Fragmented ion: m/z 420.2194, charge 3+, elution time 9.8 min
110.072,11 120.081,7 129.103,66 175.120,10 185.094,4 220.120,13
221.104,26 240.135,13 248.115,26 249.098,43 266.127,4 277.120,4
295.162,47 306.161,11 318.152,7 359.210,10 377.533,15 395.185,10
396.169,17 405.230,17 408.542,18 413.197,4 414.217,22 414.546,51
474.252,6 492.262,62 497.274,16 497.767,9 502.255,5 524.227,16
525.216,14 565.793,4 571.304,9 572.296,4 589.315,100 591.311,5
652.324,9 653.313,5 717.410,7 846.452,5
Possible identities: {"QHFEKPSVMR": "secure"}
PTMs: none
Calculated mass: 1257.6288 Da
Precursor error: +6.0 ppm
Matched intensity: 76%
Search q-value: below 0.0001
Protein: Small ribosomal subunit protein bS21 (rpsU, A0A4P6HKP4)
Position in protein: 36-45
Residues whose order the peaks leave open: none
Peak assignments: Imm-H = 110.072 | Imm-F = 120.081 | y1 = 175.120 | internal PS = 185.094 | b2-H2O = 248.115 | b2-NH3 = 249.098 | b2 = 266.127 | internal FE = 277.120 | y5^2+ = 295.162 | y2 = 306.161 | internal SVM = 318.152 | y6^2+ = 359.210 | y9^3+ = 377.533 | b3-H2O = 395.185 | b3-NH3 = 396.169 | y3 = 405.230 | b3 = 413.197 | prec-H2O^3+ = 414.217 | prec-NH3^3+ = 414.546 | y4-H2O = 474.252 | y4 = 492.262 | b4-H2O = 524.227 | b4-NH3 = 525.216 | y9^2+ = 565.793 | y5-H2O = 571.304 | y5 = 589.315 | b5-H2O = 652.324 | b5-NH3 = 653.313 | y6 = 717.410 | y7 = 846.452

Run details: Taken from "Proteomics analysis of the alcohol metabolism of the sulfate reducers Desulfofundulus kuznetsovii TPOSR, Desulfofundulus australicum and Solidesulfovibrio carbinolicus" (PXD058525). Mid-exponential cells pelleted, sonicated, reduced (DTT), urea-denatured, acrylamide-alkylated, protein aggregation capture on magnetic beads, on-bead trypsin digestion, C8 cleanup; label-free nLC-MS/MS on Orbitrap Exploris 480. Conditions of this sample: material: cells; genotype: wild type; treatment: electron donor: ethanol; dose: 20 mM; medium: sulfate basal medium with cobalt and vitamin B12; time: mid-exponential phase. The peptides come from proteins digested with trypsin. Instrument: Orbitrap Exploris 480 (fragmentation by HCD).